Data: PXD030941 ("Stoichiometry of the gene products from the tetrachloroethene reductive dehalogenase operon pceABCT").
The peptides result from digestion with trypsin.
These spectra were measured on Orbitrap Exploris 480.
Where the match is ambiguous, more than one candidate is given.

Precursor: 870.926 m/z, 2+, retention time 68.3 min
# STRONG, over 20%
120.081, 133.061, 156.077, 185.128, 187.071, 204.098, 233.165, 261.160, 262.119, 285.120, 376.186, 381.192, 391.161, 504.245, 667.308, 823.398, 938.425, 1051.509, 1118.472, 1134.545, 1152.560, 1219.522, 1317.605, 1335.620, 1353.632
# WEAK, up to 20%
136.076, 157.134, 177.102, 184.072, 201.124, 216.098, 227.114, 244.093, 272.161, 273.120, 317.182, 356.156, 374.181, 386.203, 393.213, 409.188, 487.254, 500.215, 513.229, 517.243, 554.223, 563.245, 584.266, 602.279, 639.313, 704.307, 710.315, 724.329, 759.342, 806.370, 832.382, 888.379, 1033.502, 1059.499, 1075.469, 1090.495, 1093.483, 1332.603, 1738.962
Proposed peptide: IFDQYGVDITNSALAN (99%)
Modifications: none
Chemical formula: C77H117N19O27
Bond coverage: 13 of 15
Precursor neutral mass: 1739.837 Da
Cleavage: one end was not made by the enzyme
Order not shown by the fragments: I1-F2, N11-S12
Matched peaks:
ion	m/z
Imm-F	120.081
y1	133.061
Imm-Y	136.076
AL-CO internal	157.134
AL internal	185.128
y2-NH3	187.071
y2	204.098
TN internal	216.098
a2	233.165
DQ internal	244.093
b2	261.160
SAL internal	272.161
NSA internal	273.120
y3	317.182
b3	376.186
NSAL internal	386.203
FDQ internal	391.161
b4	504.245
FDQY internal	554.223
a5	639.313
b5	667.308
b6	724.329
b7-NH3	806.370
b7	823.398
b8	938.425
b9-H2O	1033.502
b9	1051.509
b10-H2O	1134.545
b10	1152.560
b12-H2O	1335.620
b12	1353.632